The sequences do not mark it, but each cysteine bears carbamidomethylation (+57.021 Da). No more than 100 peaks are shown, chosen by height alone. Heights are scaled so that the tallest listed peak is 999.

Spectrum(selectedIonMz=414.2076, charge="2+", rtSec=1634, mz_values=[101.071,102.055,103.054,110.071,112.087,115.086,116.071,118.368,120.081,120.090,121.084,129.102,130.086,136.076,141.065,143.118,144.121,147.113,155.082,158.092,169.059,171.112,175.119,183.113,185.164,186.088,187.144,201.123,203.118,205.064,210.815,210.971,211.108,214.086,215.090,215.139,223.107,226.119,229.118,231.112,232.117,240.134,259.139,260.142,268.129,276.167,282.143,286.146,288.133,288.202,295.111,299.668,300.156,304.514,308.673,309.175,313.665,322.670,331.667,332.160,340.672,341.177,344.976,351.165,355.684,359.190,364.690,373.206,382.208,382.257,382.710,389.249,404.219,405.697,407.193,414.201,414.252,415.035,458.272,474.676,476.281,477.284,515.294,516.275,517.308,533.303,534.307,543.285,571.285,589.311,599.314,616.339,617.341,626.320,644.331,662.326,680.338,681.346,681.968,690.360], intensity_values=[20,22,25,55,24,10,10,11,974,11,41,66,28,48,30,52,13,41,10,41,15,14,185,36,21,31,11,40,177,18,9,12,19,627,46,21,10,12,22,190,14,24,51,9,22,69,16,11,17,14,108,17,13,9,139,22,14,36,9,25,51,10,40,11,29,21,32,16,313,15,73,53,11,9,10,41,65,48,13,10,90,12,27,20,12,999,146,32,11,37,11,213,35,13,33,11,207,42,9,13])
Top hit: FM[Oxidation]GSLTR [firm]
PTMs: oxidation on M2; Precursor mass error: -0.1 ppm; Cleavages seen: 6 of 6; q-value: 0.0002; Neutral mass: 826.401 Da; Stretches of unproven order: none
Peak identities: 175.119 is y1; 276.167 is y2; 389.249 is y3; 476.281 is y4; 533.303 is y5; 680.338 is y6; 340.672 is y6 2+; 295.111 is b2; 158.092 is y1-NH3; 259.139 is y2-NH3; 458.272 is y4-H2O; 515.294 is y5-H2O; 516.275 is y5-NH3; 616.339 is y6-CH4SO; 662.326 is y6-H2O; 308.673 is y6-CH4SO 2+; 331.667 is y6-H2O 2+; 332.160 is y6-NH3 2+; 231.112 is b2-CH4SO; 288.133 is b3-CH4SO; 382.208 is precursor-CH4SO 2+; 405.697 is precursor-NH3 2+; 183.113 is internal SL-H2O; 187.144 is internal LT-CO; 201.123 is internal SL; 205.064 is internal M[Oxidation]G; 215.139 is internal LT; 359.190 is internal GSLT; 112.087 is immonium R-NH3; 120.081 is immonium F; 121.084 is immonium F M+1; 232.117 is b2-CH4SO M+1; 260.142 is y2-NH3 M+1; 309.175 is y6-CH4SO 2+ M+1; 341.177 is y6 2+ M+1; 382.710 is precursor-CH4SO 2+ M+1; 477.284 is y4 M+1; 534.307 is y5 M+1; 617.341 is y6-CH4SO M+1; 681.346 is y6 M+1

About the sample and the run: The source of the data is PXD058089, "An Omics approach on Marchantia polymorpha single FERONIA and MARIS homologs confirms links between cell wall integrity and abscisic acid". The sample comes from Marchantia polymorpha. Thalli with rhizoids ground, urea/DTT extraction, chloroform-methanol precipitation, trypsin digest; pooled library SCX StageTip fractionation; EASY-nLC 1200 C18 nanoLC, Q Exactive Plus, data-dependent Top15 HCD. Sample conditions: run type: fraction series; material: thallus with rhizoids; pooled conditions: Tak-1, Tak-2, Mpfer-1, Mpmri-1; extract: strong cation exchange fractionation; fraction: SCX fraction 8. Proteins were subjected to digestion with trypsin. The fragmentation method was HCD, and the measurements were made on Q Exactive Plus.